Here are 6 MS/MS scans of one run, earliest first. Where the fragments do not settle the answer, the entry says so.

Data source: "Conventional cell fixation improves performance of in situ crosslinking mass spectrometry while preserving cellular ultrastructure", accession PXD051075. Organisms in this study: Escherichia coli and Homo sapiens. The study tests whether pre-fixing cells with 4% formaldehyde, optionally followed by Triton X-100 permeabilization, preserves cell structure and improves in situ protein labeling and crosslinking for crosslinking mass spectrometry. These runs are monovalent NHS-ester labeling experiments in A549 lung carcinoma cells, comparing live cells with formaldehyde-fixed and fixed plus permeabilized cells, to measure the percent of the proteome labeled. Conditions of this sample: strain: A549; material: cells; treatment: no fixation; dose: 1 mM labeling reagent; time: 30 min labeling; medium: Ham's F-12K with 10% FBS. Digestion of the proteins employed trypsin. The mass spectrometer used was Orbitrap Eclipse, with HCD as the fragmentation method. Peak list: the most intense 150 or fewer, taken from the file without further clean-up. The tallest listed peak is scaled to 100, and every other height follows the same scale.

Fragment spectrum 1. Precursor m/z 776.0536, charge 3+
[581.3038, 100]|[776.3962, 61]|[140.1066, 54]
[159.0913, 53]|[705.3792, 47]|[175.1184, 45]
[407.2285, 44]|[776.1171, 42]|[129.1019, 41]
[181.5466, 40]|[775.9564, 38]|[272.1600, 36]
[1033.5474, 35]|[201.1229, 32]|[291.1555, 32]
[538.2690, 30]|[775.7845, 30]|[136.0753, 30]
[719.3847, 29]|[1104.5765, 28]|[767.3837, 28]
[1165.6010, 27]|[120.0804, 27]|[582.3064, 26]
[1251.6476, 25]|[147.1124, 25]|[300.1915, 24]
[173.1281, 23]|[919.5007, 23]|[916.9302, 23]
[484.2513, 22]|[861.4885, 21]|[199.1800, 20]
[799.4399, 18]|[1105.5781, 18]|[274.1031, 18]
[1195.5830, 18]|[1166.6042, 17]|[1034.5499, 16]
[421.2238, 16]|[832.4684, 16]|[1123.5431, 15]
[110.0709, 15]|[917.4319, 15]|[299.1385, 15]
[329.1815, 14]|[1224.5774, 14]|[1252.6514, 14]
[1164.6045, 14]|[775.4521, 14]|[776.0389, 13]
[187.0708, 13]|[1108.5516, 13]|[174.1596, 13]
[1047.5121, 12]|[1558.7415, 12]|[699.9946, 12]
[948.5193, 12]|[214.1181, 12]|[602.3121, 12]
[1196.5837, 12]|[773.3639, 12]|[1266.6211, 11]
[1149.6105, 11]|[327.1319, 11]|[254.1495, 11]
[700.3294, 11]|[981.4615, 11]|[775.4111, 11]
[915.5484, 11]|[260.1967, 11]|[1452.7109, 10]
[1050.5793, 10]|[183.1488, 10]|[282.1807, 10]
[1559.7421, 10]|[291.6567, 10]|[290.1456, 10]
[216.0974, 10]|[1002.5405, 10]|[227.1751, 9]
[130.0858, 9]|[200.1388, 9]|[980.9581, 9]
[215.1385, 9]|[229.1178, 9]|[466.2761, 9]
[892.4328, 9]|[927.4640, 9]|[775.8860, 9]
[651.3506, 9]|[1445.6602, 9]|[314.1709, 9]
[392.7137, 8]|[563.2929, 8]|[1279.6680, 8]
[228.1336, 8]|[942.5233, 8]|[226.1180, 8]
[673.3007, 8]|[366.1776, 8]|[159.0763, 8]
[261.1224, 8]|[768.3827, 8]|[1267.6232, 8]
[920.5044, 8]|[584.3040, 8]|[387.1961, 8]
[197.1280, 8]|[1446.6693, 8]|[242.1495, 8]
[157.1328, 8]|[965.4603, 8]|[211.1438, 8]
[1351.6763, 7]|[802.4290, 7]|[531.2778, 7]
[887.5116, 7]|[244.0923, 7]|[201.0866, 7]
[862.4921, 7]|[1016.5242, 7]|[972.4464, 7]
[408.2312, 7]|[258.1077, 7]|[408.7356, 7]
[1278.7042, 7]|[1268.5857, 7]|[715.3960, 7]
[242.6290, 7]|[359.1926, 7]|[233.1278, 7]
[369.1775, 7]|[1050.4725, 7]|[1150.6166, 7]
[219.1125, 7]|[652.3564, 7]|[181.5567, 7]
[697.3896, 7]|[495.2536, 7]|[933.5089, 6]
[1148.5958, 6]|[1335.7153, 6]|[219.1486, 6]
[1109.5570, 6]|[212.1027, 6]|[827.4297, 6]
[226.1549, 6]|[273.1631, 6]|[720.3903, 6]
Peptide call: SK[Propionyl]STAALSGEAASC[Carbamidomethyl]SPIIMPYK selected as M+1 - probable, 90%
Chemical formula: C100H165N25O34S2
Marked peaks: 147.11 is y1+ +K, 407.23 is y3+ +PY, 538.27 is y4+ +M, 651.35 is y5+ +I, 861.49 is y7+ +PI, 948.52 is y8+ +S, 1108.55 is y9+ +C[Carbamidomethyl], 1195.58 is y10+ +S, 1266.62 is y11+ +A, 272.16 is b2+ +SK[Propionyl], 359.19 is b3+ +S, 531.28 is b5+ +TA, 602.31 is b6+ +A, 715.40 is b7+ +L, 802.43 is b8+ +S, 129.10 is y1-H2O+, 130.09 is y1-NH3+, 261.12 is y4-NH3++, 254.15 is b2-H2O+, 584.30 is b6-H2O+, 697.39 is b7-H2O+, 392.71 is b8-H2O++, 421.22 is b9-H2O++, 136.08 is immonium Y, 273.16 is b2+ M+1, 408.23 is y3+ M+1, 652.36 is y5+ M+1, 862.49 is y7+ M+1, 1109.56 is y9+ M+1, 1196.58 is y10+ M+1, 1267.62 is y11+ M+1

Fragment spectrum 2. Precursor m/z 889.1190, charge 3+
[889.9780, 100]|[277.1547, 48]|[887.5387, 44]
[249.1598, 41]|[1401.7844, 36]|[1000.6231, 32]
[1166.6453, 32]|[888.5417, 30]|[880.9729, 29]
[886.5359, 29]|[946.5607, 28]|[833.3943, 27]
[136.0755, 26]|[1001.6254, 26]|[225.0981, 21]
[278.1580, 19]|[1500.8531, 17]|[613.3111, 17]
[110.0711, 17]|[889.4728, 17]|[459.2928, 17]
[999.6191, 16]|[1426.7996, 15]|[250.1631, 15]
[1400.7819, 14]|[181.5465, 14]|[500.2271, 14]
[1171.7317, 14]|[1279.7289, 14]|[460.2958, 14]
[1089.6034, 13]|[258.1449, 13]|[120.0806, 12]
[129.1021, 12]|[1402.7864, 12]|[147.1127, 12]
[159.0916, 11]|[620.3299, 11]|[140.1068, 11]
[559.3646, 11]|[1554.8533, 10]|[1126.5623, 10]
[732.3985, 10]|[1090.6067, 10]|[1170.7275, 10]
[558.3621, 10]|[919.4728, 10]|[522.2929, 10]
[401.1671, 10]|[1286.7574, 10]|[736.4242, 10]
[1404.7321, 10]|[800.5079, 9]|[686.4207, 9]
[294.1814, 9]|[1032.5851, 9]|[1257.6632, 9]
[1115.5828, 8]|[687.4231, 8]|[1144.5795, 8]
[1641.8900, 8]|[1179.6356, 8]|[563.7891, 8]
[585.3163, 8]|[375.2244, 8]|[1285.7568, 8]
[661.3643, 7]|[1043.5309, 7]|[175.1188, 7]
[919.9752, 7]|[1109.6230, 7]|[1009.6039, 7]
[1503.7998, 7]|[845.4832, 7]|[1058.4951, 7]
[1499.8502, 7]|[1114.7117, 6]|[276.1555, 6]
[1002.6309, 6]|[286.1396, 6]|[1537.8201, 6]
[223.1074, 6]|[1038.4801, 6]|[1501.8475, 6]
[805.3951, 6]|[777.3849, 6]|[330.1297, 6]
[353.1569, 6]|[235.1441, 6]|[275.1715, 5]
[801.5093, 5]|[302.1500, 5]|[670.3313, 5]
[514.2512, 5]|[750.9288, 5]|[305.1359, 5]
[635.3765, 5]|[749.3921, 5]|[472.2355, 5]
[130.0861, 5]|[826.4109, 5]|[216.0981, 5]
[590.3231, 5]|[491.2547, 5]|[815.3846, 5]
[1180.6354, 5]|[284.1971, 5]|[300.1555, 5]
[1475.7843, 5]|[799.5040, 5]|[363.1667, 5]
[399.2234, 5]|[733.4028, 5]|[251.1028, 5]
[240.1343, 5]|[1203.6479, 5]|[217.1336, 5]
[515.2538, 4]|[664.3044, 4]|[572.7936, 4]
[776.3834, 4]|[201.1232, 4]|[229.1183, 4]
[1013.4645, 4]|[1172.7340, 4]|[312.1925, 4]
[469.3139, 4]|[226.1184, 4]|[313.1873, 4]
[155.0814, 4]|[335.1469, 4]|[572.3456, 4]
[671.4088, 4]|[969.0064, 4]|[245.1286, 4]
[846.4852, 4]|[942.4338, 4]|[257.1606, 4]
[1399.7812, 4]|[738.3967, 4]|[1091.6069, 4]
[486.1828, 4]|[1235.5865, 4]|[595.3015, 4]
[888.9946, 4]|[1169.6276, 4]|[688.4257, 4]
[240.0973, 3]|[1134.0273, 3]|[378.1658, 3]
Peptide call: SYENQKPPFDAK[Propionyl]NPFLAAVTTNR selected as M+1 - unlikely, 30%; or SYENQK[Propionyl]PPFDAKNPFLAAVTTNR selected as M+1 - unlikely, 5%
Positional isomers that this scan does not fully resolve.
Marked peaks under the best match: 175.12 is y1+ +R, 491.25 is y4+ +TTN, 590.32 is y5+ +V, 661.36 is y6+ +A, 732.40 is y7+ +A, 845.48 is y8+ +L, 1089.60 is y10+ +PF, 1203.65 is y11+ +N, 251.10 is b2+ +SY, 223.11 is a2+, 120.08 is immonium F, 136.08 is immonium Y, 733.40 is y7+ M+1, 846.49 is y8+ M+1, 1090.61 is y10+ M+1, 1091.61 is y10+ M+2

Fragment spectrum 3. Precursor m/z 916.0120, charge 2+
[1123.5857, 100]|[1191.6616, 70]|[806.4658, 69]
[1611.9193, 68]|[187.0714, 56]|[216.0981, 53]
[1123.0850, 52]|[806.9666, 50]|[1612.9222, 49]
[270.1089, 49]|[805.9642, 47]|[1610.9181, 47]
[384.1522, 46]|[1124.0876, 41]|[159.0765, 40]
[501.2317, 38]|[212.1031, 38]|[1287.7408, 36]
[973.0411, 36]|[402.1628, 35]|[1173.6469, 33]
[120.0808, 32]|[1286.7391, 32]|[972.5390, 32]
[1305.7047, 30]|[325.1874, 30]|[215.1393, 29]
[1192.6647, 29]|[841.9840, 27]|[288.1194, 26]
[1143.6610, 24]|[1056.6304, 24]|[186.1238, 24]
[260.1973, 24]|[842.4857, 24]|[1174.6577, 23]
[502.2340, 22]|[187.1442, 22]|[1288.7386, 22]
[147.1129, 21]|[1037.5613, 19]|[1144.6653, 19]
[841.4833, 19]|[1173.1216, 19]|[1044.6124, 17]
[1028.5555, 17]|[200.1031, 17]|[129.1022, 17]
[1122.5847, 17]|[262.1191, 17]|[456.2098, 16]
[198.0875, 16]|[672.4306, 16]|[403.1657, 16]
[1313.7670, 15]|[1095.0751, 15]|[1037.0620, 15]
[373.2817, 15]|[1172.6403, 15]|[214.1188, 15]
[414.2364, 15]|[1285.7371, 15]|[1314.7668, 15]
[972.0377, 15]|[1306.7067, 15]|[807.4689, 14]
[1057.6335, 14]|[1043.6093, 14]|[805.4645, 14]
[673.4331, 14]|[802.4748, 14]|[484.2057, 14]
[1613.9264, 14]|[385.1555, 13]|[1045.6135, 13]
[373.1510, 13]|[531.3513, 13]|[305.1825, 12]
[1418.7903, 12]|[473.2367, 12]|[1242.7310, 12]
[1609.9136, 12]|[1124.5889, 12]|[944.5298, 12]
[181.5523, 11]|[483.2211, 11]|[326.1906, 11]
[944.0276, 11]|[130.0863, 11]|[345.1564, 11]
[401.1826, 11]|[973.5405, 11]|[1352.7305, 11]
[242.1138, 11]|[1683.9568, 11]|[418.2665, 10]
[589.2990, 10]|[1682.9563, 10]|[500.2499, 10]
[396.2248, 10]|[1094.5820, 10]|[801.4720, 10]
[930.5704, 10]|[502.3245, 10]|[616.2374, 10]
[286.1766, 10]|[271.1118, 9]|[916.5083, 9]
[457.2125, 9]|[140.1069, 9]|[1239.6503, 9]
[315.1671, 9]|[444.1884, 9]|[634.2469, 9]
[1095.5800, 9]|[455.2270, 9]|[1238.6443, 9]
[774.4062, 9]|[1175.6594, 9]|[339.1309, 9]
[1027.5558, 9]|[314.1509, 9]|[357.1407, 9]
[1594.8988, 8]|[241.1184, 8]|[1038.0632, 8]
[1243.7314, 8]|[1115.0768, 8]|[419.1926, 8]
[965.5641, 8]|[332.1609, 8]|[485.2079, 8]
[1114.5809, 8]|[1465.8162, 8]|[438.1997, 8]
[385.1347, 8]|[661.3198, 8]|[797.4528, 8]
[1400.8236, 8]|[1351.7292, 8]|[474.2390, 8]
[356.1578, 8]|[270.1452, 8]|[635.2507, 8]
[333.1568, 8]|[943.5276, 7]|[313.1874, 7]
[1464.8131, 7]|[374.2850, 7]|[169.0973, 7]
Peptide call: SPFSVAVSPSLDLSK[Propionyl]IK - possible, 40%
Marked peaks: 147.11 is y1+ +K, 260.20 is y2+ +I, 531.35 is y4+ +SK[Propionyl], 1056.63 is y9+, 1143.66 is y10+ +S, 1242.73 is y11+ +V, 1313.77 is y12+ +A, 332.16 is b3+ +SPF, 419.19 is b4+ +S, 589.30 is b6+ +VA, 129.10 is y1-H2O+, 130.09 is y1-NH3+, 314.15 is b3-H2O+, 401.18 is b4-H2O+, 500.25 is b5-H2O+, 120.08 is immonium F, 1057.63 is y9+ M+1, 1144.67 is y10+ M+1, 1243.73 is y11+ M+1, 1314.77 is y12+ M+1

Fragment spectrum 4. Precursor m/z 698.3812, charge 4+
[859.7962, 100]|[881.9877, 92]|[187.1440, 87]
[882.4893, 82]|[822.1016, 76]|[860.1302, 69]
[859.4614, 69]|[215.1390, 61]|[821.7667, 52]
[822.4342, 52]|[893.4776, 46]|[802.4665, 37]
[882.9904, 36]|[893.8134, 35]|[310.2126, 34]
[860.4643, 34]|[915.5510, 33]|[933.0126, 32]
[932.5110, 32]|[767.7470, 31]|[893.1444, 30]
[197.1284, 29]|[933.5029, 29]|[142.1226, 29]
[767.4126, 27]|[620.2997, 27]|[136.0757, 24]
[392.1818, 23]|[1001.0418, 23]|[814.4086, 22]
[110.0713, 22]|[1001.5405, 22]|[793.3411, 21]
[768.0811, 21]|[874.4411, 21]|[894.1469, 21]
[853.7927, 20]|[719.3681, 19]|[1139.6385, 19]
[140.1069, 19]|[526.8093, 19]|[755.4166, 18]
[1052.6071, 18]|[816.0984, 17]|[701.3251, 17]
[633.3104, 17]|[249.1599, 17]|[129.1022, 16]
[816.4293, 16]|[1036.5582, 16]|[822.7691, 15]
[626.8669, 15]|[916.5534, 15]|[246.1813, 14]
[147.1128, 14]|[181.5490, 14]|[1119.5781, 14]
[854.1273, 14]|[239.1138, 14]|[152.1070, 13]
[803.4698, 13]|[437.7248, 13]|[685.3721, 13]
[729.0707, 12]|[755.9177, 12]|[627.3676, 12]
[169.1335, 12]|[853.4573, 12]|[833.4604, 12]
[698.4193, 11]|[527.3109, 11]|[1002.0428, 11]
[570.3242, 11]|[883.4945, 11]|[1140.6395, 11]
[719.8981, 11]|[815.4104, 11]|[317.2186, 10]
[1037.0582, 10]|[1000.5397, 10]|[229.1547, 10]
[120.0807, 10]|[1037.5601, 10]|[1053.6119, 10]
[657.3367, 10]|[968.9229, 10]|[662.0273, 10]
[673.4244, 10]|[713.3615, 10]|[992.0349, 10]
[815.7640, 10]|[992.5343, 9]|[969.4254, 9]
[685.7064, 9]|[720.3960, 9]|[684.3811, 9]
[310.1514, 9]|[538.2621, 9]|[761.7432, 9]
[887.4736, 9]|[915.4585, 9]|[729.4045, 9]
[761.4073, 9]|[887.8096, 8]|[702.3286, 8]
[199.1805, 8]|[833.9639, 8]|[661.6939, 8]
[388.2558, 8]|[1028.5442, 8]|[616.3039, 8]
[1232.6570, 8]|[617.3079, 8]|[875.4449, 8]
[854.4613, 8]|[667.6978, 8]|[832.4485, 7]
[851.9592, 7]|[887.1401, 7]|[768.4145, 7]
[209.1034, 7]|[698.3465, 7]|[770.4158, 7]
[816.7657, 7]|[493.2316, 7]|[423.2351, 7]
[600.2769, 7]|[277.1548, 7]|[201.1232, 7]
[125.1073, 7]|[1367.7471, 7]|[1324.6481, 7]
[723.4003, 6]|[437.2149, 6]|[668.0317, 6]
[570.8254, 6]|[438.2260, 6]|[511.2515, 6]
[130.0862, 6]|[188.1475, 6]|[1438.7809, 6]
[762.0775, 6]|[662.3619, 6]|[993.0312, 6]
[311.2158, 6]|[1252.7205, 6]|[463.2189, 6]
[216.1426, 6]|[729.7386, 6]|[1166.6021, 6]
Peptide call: LTLYDIAHTPGVAADLSHIETK[Propionyl]AAVK - probable, 85%
Chemical formula: C126H204N32O39
Marked peaks: 147.11 is y1+ +K, 246.18 is y2+ +V, 317.22 is y3+ +A, 388.26 is y4+ +A, 673.42 is y6+ +TK[Propionyl], 802.47 is y7+ +E, 915.55 is y8+ +I, 1052.61 is y9+ +H, 526.81 is y9++, 1139.64 is y10+ +S, 570.32 is y10++, 1252.72 is y11+ +L, 626.87 is y11++, 1367.75 is y12+ +D, 684.38 is y12++, 1438.78 is y13+ +A, 719.90 is y13++, 755.42 is y14++ +A, 833.46 is y16++ +GV, 881.99 is y17++ +P, 932.51 is y18++ +T, 1001.04 is y19++ +H, 667.70 is y19+++, 1036.56 is y20++ +A, 729.07 is y21+++ +I, 767.41 is y22+++ +D, 821.77 is y23+++ +Y, 859.46 is y24+++ +L, 893.14 is y25+++ +T, 215.14 is b2+ +LT, 1028.54 is b9+, 129.10 is y1-H2O+, 130.09 is y1-NH3+, 229.15 is y2-NH3+, 992.03 is y19-H2O++, 197.13 is b2-H2O+, 310.21 is b3-H2O+, 187.14 is a2+, 1000.54 is a9+, 201.12 is LS internal, 209.10 is AH internal, 239.11 is HT internal, 249.16 is LY-CO internal, 277.15 is LY internal, 310.15 is AHT internal, 392.18 is LYD internal, 423.24 is IAHT internal, 437.21 is DIAH internal, 463.22 is YDIA internal, 493.23 is TLYD internal, 511.25 is PGVAAD internal, 110.07 is immonium H, 136.08 is immonium Y, 188.15 is a2+ M+1, 216.14 is b2+ M+1, 311.22 is b3-H2O+ M+1, 527.31 is y9++ M+1, 570.83 is y10++ M+1, 627.37 is y11++ M+1, 668.03 is y19+++ M+1, 720.40 is y13++ M+1, 729.40 is y21+++ M+1, 729.74 is y21+++ M+2, 755.92 is y14++ M+1, 767.75 is y22+++ M+1, 768.08 is y22+++ M+2, 768.41 is y22+++ M+3, 803.47 is y7+ M+1, 822.10 is y23+++ M+1, 822.43 is y23+++ M+2, 822.77 is y23+++ M+3, 833.96 is y16++ M+1, 859.80 is y24+++ M+1, 860.13 is y24+++ M+2, 860.46 is y24+++ M+3, 882.49 is y17++ M+1, 882.99 is y17++ M+2, 883.49 is y17++ M+3, 893.48 is y25+++ M+1, 893.81 is y25+++ M+2, 894.15 is y25+++ M+3, 916.55 is y8+ M+1, 933.01 is y18++ M+1, 992.53 is y19-H2O++ M+1, 993.03 is y19-H2O++ M+2, 1001.54 is y19++ M+1, 1002.04 is y19++ M+2, 1037.06 is y20++ M+1, 1037.56 is y20++ M+2, 1053.61 is y9+ M+1, 1140.64 is y10+ M+1

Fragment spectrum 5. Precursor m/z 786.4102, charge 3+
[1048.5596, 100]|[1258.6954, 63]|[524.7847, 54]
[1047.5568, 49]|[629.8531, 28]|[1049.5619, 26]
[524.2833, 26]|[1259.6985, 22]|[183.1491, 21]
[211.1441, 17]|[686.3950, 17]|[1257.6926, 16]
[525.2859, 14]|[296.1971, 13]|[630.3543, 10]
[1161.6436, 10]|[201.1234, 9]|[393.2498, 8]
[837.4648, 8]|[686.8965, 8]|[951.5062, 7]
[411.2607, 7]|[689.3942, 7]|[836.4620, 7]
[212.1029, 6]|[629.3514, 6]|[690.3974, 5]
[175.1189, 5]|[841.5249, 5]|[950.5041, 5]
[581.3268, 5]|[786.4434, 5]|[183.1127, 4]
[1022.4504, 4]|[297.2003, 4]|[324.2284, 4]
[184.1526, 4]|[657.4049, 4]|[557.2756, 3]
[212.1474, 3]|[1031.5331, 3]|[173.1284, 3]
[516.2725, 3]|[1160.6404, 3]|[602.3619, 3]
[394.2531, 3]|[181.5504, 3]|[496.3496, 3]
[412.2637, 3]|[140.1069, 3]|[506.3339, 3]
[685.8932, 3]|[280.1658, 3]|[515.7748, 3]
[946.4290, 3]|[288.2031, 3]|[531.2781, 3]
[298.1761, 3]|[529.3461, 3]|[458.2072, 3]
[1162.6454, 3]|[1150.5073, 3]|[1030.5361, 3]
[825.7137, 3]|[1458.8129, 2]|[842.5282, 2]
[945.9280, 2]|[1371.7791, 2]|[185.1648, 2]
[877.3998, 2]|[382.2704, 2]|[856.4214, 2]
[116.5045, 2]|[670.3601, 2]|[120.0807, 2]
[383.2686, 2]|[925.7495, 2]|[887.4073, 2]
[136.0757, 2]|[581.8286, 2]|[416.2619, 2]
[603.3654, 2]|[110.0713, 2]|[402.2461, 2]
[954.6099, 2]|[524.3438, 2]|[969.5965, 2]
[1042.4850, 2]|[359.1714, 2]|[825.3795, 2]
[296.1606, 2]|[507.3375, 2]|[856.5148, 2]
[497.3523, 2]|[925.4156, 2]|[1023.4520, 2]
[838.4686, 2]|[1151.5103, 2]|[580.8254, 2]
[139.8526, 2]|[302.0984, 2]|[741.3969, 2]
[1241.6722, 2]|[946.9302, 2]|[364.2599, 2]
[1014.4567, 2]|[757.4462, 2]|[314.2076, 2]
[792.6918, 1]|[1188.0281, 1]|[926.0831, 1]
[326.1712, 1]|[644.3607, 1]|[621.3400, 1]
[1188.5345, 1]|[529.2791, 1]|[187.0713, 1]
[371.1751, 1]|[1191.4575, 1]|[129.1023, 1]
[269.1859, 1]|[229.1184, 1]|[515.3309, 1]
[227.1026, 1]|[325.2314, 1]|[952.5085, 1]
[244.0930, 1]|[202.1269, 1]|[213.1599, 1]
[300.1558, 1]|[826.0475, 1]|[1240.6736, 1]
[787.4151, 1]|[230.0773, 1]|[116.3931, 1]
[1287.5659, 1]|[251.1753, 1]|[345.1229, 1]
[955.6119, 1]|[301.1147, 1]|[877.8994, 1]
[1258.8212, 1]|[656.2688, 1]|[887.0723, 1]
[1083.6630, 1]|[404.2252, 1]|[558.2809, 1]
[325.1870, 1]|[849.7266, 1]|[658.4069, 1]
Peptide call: IVPEWQDYDQEIK[Propionyl]QLQIR - possible, 40%
Marked peaks: 175.12 is y1+ +R, 288.20 is y2+ +I, 416.26 is y3+ +Q, 529.35 is y4+ +L, 657.40 is y5+ +Q, 841.52 is y6+ +K[Propionyl], 954.61 is y7+ +I, 213.16 is b2+ +IV, 1014.46 is b8-NH3+, 185.16 is a2+, 136.08 is immonium Y, 658.41 is y5+ M+1, 842.53 is y6+ M+1, 955.61 is y7+ M+1

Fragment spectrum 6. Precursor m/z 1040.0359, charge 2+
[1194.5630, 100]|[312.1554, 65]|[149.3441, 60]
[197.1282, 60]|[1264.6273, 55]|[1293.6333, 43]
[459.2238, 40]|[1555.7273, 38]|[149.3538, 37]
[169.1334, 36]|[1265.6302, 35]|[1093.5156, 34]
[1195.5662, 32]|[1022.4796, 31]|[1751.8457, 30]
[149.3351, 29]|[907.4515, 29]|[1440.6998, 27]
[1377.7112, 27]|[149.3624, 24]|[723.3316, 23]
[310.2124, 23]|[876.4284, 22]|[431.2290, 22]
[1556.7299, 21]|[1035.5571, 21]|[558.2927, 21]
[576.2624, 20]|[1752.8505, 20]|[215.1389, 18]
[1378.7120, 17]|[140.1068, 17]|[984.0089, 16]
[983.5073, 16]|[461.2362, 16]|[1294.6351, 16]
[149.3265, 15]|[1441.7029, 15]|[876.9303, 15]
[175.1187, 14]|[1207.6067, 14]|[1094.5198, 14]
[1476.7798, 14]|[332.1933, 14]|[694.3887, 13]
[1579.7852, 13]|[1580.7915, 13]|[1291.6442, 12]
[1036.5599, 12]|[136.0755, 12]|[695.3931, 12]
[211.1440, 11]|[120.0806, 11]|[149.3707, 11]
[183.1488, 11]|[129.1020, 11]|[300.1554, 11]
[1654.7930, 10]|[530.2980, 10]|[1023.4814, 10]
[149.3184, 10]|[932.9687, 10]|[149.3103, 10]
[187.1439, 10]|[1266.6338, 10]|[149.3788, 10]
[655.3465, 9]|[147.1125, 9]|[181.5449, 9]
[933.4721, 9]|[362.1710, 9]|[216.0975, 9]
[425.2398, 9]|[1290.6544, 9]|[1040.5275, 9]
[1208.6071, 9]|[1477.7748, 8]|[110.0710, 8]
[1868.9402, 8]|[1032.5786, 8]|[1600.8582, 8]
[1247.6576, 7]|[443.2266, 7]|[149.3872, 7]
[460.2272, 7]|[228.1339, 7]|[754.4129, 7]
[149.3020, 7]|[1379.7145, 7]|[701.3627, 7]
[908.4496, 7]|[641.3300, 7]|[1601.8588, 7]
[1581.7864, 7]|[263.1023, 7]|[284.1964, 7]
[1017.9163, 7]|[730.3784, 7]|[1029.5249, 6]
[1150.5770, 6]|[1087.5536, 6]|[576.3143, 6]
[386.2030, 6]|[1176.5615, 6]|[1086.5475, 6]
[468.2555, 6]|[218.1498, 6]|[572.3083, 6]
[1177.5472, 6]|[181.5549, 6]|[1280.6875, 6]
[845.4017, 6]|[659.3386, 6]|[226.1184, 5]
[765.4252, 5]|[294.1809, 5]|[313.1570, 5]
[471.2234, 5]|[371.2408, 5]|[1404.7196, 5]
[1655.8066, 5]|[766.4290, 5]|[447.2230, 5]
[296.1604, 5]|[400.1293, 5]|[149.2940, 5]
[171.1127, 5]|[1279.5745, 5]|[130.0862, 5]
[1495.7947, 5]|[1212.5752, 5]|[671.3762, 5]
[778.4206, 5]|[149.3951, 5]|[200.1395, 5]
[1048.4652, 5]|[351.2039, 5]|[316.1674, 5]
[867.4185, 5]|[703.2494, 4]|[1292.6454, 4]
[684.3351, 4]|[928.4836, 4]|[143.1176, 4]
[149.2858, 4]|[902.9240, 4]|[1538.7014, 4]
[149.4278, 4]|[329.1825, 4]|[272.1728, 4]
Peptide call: ITLPVDFVTADK[Propionyl]FDENAK - probable, 90%
Chemical formula: C95H147N21O31
Marked peaks: 147.11 is y1+ +K, 218.15 is y2+ +A, 332.19 is y3+ +N, 461.24 is y4+ +E, 576.26 is y5+ +D, 723.33 is y6+ +F, 907.45 is y7+ +K[Propionyl], 1022.48 is y8+ +D, 1093.52 is y9+ +A, 1194.56 is y10+ +T, 1293.63 is y11+ +V, 1440.70 is y12+ +F, 1555.73 is y13+ +D, 1654.79 is y14+ +V, 1751.85 is y15+ +P, 876.43 is y15++, 932.97 is y16++ +L, 215.14 is b2+ +IT, 129.10 is y1-H2O+, 130.09 is y1-NH3+, 200.14 is y2-H2O+, 443.23 is y4-H2O+, 1176.56 is y10-H2O+, 1177.55 is y10-NH3+, 1538.70 is y13-NH3+, 867.42 is y15-H2O++, 197.13 is b2-H2O+, 310.21 is b3-H2O+, 187.14 is a2+, 312.16 is PVD internal, 362.17 is VDF internal, 425.24 is LPVD internal, 447.22 is DK[Propionyl]F internal, 459.22 is PVDF internal, 558.29 is PVDFV internal, 659.34 is PVDFVT internal, 120.08 is immonium F, 313.16 is PVD internal M+1, 460.23 is PVDF internal M+1, 876.93 is y15++ M+1, 908.45 is y7+ M+1, 933.47 is y16++ M+1, 1023.48 is y8+ M+1, 1094.52 is y9+ M+1, 1195.57 is y10+ M+1, 1294.64 is y11+ M+1, 1441.70 is y12+ M+1, 1556.73 is y13+ M+1, 1655.81 is y14+ M+1, 1752.85 is y15+ M+1